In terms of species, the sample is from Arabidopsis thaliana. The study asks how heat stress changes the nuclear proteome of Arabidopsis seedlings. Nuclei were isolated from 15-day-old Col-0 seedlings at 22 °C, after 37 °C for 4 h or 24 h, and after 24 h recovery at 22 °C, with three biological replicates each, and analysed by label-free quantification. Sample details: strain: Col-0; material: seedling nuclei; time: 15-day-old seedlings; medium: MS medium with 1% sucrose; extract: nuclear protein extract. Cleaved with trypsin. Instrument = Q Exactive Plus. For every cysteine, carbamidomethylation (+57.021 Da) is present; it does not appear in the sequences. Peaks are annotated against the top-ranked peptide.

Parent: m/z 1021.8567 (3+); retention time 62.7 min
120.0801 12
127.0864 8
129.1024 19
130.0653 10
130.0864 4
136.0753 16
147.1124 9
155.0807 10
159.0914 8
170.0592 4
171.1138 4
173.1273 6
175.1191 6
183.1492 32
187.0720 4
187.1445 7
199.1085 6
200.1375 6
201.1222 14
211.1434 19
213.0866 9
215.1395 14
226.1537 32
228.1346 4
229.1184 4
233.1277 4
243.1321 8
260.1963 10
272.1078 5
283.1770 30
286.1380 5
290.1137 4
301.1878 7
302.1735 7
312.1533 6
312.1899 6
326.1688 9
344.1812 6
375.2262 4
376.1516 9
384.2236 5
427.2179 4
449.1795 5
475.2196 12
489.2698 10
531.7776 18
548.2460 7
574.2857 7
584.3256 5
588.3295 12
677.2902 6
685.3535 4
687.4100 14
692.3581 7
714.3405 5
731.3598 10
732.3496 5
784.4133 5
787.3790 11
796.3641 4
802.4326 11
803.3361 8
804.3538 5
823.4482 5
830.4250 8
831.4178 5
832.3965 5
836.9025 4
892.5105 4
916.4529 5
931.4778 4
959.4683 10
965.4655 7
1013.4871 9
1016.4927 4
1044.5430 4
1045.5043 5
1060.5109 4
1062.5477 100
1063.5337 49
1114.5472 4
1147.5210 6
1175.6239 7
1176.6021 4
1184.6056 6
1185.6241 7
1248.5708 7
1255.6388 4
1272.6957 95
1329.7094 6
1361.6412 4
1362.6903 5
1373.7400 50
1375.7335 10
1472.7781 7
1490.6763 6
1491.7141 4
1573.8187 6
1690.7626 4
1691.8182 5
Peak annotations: y1 (147.1124); y2 (260.1963); y3 (375.2262); y4 (489.2698); y5 (588.3295); y6 (687.4100); y7 (802.4326); y9 (1062.5477); y9(2+) (531.7776); y10 (1175.6239); y11 (1272.6957); y12 (1373.7400); y13 (1472.7781); y14 (1573.8187); b2 (155.0807); b3 (283.1770); b6 (584.3256); b7 (731.3598); b8 (830.4250); b9 (959.4683); b10 (1016.4927); b11 (1147.5210); b12 (1248.5708); b13 (1361.6412); b14 (1490.6763); b15(2+) (796.3641); y1-18 (129.1024); y1-17 (130.0864); y7-18 (784.4133); y9-18 (1044.5430); y9-17 (1045.5043); y11-17 (1255.6388); b7-17 (714.3405); b15-18(2+) (787.3790); b16-18(2+) (836.9025); a2 (127.0864); a9 (931.4778); int TP-28 (171.1138); int TV-28 (173.1273); int PI-28 (183.1492); int EG (187.0720); int TL-28 (187.1445); int TP (199.1085); int TV (201.1222); int PI (211.1434); int TL (215.1395); int PK (226.1537); int VE (229.1184); int LE (243.1321); int VEG (286.1380); int TVT (302.1735); int TPI (312.1899); int TLE-18 (326.1688); int TLE (344.1812); int M[+15.9949]VE (376.1516); int MTLE (475.2196); int PYDVV (574.2857); int PIPYDV (685.3535); immonium F (120.0801); immonium Y (136.0753)
Proposed sequence: GPKPGFM[+15.9949]VEGMTLETVTPIPYDVVNDLK
Match confidence: 99%
Runners-up: nothing close
Modifications: oxidation on M7 | Mass error: +4.5 ppm | Intensity explained: 74% | Cleavages seen: 23 of 27 | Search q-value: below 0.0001 | Measured neutral mass: 3062.548 Da